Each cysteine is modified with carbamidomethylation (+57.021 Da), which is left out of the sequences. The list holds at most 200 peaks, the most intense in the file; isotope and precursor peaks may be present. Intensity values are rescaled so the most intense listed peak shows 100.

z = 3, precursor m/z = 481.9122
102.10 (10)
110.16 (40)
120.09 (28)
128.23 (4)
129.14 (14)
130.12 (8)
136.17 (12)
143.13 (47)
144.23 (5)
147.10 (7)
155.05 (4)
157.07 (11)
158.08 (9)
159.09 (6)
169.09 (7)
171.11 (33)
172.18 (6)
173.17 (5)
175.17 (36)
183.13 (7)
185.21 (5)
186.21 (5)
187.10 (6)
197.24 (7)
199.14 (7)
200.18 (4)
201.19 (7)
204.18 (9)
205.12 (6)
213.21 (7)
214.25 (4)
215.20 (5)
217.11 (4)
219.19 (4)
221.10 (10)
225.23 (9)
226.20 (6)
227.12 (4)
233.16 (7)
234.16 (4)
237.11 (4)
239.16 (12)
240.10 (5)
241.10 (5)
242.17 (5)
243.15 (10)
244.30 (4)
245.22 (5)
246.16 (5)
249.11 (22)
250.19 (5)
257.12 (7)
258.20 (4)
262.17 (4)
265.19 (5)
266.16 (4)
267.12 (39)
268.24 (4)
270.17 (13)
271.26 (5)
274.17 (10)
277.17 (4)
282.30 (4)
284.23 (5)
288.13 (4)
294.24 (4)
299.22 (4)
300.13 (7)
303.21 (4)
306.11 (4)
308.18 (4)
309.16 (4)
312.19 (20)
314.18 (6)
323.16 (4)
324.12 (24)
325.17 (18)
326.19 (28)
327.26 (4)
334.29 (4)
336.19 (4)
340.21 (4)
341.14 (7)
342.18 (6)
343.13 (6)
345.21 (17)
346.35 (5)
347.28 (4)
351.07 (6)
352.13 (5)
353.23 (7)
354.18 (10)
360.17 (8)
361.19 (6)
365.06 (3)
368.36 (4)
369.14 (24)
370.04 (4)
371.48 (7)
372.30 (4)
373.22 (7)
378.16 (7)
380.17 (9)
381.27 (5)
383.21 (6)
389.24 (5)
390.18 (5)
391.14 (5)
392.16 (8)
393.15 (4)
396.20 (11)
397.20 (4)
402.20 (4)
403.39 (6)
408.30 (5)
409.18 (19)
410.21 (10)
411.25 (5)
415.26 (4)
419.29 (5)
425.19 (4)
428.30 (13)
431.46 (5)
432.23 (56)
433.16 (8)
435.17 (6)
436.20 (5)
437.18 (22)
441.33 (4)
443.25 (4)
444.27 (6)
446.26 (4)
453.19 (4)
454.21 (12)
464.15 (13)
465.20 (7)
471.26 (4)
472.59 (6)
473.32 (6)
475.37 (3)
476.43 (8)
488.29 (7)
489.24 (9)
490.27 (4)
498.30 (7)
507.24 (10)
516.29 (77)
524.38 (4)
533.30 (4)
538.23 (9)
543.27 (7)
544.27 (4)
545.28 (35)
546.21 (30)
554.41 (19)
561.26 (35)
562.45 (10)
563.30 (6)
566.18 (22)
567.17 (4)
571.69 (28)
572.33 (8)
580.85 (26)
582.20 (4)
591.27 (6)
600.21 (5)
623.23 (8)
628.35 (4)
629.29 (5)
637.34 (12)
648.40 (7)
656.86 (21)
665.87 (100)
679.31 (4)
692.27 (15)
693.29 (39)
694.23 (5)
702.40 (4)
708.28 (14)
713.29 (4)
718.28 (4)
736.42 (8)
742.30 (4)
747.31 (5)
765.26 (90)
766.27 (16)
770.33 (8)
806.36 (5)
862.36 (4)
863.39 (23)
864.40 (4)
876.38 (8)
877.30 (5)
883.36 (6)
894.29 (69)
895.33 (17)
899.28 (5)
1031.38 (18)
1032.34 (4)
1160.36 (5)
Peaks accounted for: 175.17: y1 +R | 274.17: y2 +V | 345.21: y3 +A | 432.23: y4 +S | 561.26: y5 +E | 708.28: y6 +F | 765.26: y7 +G | 894.29: y8 +E | 1031.38: y9 +H | 516.29: y9++ | 580.85: y10++ +E | 637.34: y11++ +I | 665.87: y12++ +G | 171.11: b2 +LG | 284.23: b3 +I | 679.31: b6 +EHE | 736.42: b7 +G | 369.14: b7++ | 883.36: b8 +F | 157.07: y1-H2O | 143.13: a2 | 110.16: imm(H) | 120.09: imm(F) | 433.16: y4 isotope | 562.45: y5 isotope | 766.27: y7 isotope | 895.33: y8 isotope | 1032.34: y9 isotope
ID: LGIEHEGFESAVR 0.99
Mods: none; Calculated monoisotopic mass: 1442.7154 Da; Precursor mass error: -0.4 ppm; Explained intensity: 38%; Bond coverage: 12 of 12; Measured neutral mass: 1442.715 Da

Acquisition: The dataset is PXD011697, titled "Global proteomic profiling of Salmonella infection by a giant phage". The sample derives from Salmonella phage SPN3US. The sample: material: cells; medium: M9CA medium with glucose. Digestion protease: trypsin. Tandem mass spectra were obtained on Orbitrap Fusion Lumos. Fragment tolerance: 0.5 m/z.